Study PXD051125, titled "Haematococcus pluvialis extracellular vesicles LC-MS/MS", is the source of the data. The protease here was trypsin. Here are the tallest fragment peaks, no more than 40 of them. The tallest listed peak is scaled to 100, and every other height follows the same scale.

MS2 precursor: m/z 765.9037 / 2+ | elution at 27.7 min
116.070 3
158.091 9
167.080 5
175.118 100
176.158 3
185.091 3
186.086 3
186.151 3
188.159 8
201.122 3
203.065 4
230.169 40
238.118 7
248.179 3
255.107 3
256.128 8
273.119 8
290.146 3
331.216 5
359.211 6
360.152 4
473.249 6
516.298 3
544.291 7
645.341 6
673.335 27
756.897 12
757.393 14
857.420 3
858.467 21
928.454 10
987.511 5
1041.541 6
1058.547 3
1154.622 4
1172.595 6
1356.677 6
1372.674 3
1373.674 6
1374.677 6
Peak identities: y1-NH3 = 158.091; int(PS-H2O) = 167.080; y1 = 175.118; int(PS) = 185.091; int(NA) = 186.086; int(LS) = 201.122; int(SD) = 203.065; cleaved tag = 230.169; int(PSA-H2O) = 238.118; int(PSA) = 256.128; y2-NH3 = 273.119; y2 = 290.146; a1 = 331.216; b1 = 359.211; y3-NH3 = 360.152; b2 = 473.249; a3 = 516.298; b3 = 544.291; a4 = 645.341; b4 = 673.335; p-H2O 2+ = 756.897; p-NH3 2+ = 757.393; b6 = 857.420; y8 = 858.467; b7 = 928.454; y9 = 987.511; b8 = 1041.541; y10 = 1058.547; b9 = 1154.622; y11 = 1172.595; b11 = 1356.677
Top hit: (tmt)-ENAEPSALLSDR
Confidence: confident
Elemental formula: C61[13C]4H108N17[15N]O24; Matched intensity: 90%; Bond coverage: 10 of 11; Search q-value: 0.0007; Protein: ABC transporter domain-containing protein (HaLaN_03816, A0A699Z0C8); Position in protein: 457-468; Neutral mass: 1529.793 Da